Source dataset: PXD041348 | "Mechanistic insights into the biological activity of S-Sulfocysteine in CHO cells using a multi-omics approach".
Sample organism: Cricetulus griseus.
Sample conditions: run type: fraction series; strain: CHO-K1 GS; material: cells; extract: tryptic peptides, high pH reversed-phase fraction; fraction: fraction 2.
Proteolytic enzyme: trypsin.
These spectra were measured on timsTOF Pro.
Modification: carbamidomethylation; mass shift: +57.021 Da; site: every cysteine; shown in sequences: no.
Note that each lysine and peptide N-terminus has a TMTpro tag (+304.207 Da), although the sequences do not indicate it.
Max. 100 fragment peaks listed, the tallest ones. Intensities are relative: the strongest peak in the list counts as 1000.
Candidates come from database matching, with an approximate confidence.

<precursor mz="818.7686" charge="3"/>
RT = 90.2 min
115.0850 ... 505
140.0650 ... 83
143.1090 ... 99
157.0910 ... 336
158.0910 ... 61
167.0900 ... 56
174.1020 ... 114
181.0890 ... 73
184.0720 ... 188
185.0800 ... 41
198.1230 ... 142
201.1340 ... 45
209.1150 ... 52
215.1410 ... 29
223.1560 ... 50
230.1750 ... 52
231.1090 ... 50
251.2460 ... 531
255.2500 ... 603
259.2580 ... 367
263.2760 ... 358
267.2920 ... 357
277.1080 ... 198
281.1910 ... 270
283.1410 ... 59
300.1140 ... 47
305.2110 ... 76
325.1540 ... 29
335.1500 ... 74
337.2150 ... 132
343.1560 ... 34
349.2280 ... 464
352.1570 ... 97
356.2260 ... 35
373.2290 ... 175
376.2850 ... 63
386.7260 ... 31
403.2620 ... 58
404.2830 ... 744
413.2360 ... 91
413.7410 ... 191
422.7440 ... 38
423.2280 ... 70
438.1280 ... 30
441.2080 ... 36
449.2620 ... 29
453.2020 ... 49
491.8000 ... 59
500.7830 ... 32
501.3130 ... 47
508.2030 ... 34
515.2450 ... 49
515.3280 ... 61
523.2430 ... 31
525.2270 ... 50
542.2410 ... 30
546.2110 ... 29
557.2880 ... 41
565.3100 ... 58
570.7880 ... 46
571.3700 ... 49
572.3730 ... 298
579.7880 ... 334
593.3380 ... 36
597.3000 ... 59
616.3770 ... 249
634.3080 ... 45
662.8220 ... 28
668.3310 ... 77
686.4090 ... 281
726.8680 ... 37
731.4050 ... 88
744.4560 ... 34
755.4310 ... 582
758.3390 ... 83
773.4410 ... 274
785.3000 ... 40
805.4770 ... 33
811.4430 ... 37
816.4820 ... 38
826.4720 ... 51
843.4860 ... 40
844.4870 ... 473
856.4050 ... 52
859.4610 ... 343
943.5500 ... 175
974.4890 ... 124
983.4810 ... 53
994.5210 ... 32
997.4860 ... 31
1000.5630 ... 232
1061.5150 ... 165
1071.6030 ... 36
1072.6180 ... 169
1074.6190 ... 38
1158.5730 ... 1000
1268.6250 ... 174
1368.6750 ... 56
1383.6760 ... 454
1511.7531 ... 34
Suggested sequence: VPANSAVGAPQPSDQDTLVQR (confidence 99%)
Calculated mass: 2453.2835 Da
Cleavages seen: 15 of 20
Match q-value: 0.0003
Organism: Cricetulus griseus
Observed mass: 2453.284 Da
Order taken from the database: P2-A3, P10-Q11, L18-R21
Assigned peaks:
m/z 1158.5730: y10
m/z 404.2830: b1
m/z 755.4310: b5-H2O
m/z 844.4870: b6
m/z 1383.6760: y12
m/z 859.4610: y7
m/z 579.7880: y10²⁺
m/z 572.3730: b3
m/z 686.4090: b4
m/z 773.4410: b5
m/z 616.3770: y5
m/z 1000.5630: b8
m/z 943.5500: b7
m/z 1268.6250: y11-H2O
m/z 1061.5150: y9
m/z 974.4890: y8
m/z 731.4050: y6
m/z 305.2110: whole tag
m/z 376.2850: a1
m/z 158.0910: y1-NH3
m/z 515.3280: y4
m/z 283.1410: internal PAN
m/z 826.4720: b6-H2O
m/z 525.2270: internal PQPSD
m/z 570.7880: y10-H2O²⁺
m/z 816.4820: a6
m/z 441.2080: internal PANSA
m/z 1071.6030: b9
m/z 1511.7531: y14